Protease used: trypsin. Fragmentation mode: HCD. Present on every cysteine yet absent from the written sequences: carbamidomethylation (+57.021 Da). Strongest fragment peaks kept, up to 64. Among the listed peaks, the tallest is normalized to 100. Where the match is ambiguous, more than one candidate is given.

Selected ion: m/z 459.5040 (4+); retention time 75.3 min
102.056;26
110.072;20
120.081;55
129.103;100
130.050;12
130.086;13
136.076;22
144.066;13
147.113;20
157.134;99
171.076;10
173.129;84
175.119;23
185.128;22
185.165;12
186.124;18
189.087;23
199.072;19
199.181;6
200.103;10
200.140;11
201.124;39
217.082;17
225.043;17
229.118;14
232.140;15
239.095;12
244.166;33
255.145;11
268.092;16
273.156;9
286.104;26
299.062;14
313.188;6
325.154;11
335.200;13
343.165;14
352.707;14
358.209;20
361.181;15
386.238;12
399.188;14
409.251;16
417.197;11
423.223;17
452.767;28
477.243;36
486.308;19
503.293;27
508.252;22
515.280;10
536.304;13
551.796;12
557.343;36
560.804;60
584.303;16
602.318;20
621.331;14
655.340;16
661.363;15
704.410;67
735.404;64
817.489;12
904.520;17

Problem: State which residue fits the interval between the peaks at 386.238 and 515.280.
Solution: For a gap of 129.042, the match is glutamate (E), with residue mass 129.043.

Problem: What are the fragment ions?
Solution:
147.113 y1 +K
244.166 y2 +P
358.209 y3 +N
486.308 y4 +K
557.343 y5 +A
704.410 y6 +F
352.707 y6^2
817.489 y7 +L
409.251 y7^2
904.520 y8 +S
452.767 y8^2
503.293 y9^2 +T
560.804 y10^2 +D
186.124 b2 +GK
273.156 b3 +S
386.238 b4 +L
515.280 b5 +E
602.318 b6 +S
129.103 y1-H2O
130.086 y1-NH3
551.796 y10-H2O^2
255.145 b3-H2O
584.303 b6-H2O
417.197 SLES internal
102.056 imm. E
120.081 imm. F

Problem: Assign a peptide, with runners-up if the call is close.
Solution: GKSLESLDTSLFAKNPK [very strong]